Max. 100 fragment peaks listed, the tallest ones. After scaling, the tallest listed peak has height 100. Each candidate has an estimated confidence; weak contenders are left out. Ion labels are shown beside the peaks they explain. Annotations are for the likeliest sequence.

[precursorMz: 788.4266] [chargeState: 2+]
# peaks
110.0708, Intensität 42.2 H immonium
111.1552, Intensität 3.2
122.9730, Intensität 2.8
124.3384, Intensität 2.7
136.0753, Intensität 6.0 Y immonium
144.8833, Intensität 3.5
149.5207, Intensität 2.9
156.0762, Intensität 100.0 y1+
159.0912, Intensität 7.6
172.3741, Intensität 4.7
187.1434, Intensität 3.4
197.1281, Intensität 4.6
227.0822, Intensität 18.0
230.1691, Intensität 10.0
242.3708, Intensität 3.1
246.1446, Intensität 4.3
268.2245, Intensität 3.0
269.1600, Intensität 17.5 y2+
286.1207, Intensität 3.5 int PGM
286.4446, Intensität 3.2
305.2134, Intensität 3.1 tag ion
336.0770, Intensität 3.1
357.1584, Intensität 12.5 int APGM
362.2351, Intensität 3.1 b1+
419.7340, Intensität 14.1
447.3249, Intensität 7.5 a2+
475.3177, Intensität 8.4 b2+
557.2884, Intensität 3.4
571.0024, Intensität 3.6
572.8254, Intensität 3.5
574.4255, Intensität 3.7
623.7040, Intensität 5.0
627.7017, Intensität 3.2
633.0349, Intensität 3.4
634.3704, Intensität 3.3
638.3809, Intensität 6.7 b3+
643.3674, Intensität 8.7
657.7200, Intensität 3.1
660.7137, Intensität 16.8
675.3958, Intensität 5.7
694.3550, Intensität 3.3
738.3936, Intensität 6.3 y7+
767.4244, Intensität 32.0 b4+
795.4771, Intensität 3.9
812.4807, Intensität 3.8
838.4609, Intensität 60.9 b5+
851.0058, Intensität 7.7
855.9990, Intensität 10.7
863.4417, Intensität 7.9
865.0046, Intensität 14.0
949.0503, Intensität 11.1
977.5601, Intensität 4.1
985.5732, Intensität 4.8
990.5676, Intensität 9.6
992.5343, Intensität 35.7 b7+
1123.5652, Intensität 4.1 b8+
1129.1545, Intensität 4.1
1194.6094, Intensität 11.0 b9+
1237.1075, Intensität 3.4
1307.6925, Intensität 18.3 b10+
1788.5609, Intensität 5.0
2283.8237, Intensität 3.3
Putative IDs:
  (+304.21)-GIYEAPGMALLH - 99%
PTMs: a TMTpro tag on the N-terminus
Chemical formula: C66[13C]7H115N15[15N]2O19S
Bonds covered: 10 of 11
Measured neutral mass: 1574.839 Da

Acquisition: Proteolytic enzyme: trypsin. Data were collected on Orbitrap Exploris 480. Peaks come from MaxQuant's processed lists, in which most multiply charged fragments are given as 1+.